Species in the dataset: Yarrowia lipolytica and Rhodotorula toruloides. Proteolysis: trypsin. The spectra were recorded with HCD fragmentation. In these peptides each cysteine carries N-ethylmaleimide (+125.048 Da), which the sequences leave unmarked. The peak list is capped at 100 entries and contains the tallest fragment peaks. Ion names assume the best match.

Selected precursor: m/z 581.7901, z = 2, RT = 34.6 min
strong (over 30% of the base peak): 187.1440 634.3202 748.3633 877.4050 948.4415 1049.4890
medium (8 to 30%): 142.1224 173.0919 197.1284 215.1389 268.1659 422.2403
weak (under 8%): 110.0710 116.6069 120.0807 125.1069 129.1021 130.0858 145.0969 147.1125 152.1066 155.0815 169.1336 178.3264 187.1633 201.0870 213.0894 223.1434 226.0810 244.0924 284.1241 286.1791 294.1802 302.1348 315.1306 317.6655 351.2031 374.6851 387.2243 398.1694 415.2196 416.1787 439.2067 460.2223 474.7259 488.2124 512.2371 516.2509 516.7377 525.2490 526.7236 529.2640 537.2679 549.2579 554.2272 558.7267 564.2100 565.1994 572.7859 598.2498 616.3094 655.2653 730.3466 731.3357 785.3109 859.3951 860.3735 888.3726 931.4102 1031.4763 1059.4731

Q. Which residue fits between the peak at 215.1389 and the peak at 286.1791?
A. The gap amounts to 71.0402; the matching residue is alanine (A) at residue mass 71.0371.

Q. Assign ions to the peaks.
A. 147.1125 y1, 294.1802 y2, 351.2031 y3, 422.2403 y4, 537.2679 y5, 634.3202 y6, 317.6655 y6²⁺, 748.3633 y7, 374.6851 y7²⁺, 877.4050 y8, 439.2067 y8²⁺, 948.4415 y9, 474.7259 y9²⁺, 1049.4890 y10, 525.2490 y10²⁺, 215.1389 b2, 286.1791 b3, 415.2196 b4, 529.2640 b5, 129.1021 y1-H2O, 130.0858 y1-NH3, 616.3094 y6-H2O, 730.3466 y7-H2O, 731.3357 y7-NH3, 859.3951 y8-H2O, 860.3735 y8-NH3, 931.4102 y9-NH3, 1031.4763 y10-H2O, 516.7377 y10-NH3²⁺, 197.1284 b2-H2O, 268.1659 b3-H2O, 512.2371 b5-NH3, 187.1440 a2, 387.2243 a4, 572.7859 precursor-H2O²⁺, 145.0969 int(TA-CO), 155.0815 int(TA-H2O), 173.0919 int(TA), 201.0870 int(AE), 213.0894 int(PD), 226.0810 int(EN-H2O), 244.0924 int(EN), 284.1241 int(PDA), 302.1348 int(TAE), 315.1306 int(AEN), 398.1694 int(NPDA), 416.1787 int(TAEN), 488.2124 int(PDAGF), 120.0807 immonium F

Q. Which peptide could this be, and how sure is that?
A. ITAENPDAGFK, 0.99

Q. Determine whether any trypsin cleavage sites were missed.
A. It has none.